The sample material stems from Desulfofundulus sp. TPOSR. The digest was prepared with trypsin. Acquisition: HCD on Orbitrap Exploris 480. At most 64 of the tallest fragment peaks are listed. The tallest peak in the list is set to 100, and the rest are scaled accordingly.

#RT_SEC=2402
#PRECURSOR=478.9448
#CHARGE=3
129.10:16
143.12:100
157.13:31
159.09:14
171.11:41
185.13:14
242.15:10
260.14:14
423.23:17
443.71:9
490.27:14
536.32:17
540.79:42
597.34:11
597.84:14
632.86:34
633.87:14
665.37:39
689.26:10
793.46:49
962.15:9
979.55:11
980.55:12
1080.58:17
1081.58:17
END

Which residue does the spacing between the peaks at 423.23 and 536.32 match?
The observed gap, 113.09, agrees with the residue mass of leucine or isoleucine (L/I), 113.08.

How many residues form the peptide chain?
Its length is 12 residues.

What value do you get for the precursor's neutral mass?
It is 1433.813 Da, since (m/z − 1.00728) × 3 gives that value.

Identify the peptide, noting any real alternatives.
GLAITWKELFTR - 0.99

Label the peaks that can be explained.
a2	143.12
internal LA-CO	157.13
imm W	159.09
b2	171.11
internal LA	185.13
b3	242.15
y3	423.23
y7++	490.27
y4	536.32
y8++	540.79
y9++	597.34
y9++ isotope	597.84
y10++	632.86
y5	665.37
y6	793.46
y7	979.55
y7 isotope	980.55
y8	1080.58
y8 isotope	1081.58